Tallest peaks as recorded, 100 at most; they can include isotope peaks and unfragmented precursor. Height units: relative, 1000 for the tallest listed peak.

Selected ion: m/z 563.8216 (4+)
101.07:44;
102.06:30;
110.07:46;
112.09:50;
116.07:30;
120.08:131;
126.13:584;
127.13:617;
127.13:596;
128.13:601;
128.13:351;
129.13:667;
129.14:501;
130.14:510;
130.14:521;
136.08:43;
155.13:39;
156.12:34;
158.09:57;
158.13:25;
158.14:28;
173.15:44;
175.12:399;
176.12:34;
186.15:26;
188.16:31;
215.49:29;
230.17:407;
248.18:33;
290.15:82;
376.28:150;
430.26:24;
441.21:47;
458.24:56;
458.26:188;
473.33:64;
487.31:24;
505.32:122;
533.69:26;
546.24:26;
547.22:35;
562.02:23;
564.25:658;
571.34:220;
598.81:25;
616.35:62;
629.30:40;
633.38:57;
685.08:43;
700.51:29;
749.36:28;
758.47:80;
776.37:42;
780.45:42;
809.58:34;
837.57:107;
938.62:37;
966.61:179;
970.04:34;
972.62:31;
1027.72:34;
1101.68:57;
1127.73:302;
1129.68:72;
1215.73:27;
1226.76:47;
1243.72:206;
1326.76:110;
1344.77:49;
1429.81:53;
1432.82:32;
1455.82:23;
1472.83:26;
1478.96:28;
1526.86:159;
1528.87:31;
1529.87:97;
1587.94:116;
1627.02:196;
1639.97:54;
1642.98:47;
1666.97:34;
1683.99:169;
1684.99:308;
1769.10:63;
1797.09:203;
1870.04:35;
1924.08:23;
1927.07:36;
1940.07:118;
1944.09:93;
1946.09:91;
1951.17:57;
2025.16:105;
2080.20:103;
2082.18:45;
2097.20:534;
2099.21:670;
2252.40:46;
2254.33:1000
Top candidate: [+229.1629]-K[+229.1629]LHEYNTQFQEK[+229.1629] (very high)
Theoretical neutral mass: 2251.2570 Da; Explained intensity: 48%; Bonds covered: 10 of 11; Protein match: Phosphatidylinositol 3-kinase regulatory subunit alpha (PIK3R1, P27986); Taxon: Homo sapiens; Measured neutral mass: 2251.257 Da; Order not shown by the fragments: K1-L2
Assignments: 376.28 (y1), 505.32 (y2), 633.38 (y3), 780.45 (y4), 700.51 (b2), 837.57 (b3), 966.61 (b4), 1129.68 (b5), 1243.72 (b6), 1344.77 (b7), 1472.83 (b8), 487.31 (y2-H2O), 616.35 (y3-NH3), 1326.76 (b7-H2O), 809.58 (a3), 938.62 (a4), 1101.68 (a5), 1215.73 (a6), 101.07 (Imm-Q), 102.06 (Imm-E), 110.07 (Imm-H), 120.08 (Imm-F), 136.08 (Imm-Y), 230.17 (tag ion), 126.13 (tag reporter), 127.13 (tag reporter), 127.13 (tag reporter), 128.13 (tag reporter), 128.13 (tag reporter), 129.13 (tag reporter), 129.14 (tag reporter), 130.14 (tag reporter), 130.14 (tag reporter)

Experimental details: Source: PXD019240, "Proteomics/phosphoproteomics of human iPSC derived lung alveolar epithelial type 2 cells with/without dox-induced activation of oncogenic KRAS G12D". Sampled organism(s): Homo sapiens. Conditions of this sample: strain: iPSC line with NKX2-1 GFP and SFTPC tdTomato reporters; material: iPSC-derived alveolar epithelial type 2 cells; genotype: doxycycline-inducible KRAS G12D in AAVS1; extract: whole proteome; tmt mix: doxycycline vs vehicle. The enzyme used for digestion was trypsin. Data acquired on Q Exactive HF-X. These are deconvoluted peaks, so an ion of higher charge, the precursor included, can appear at its 1+ m/z.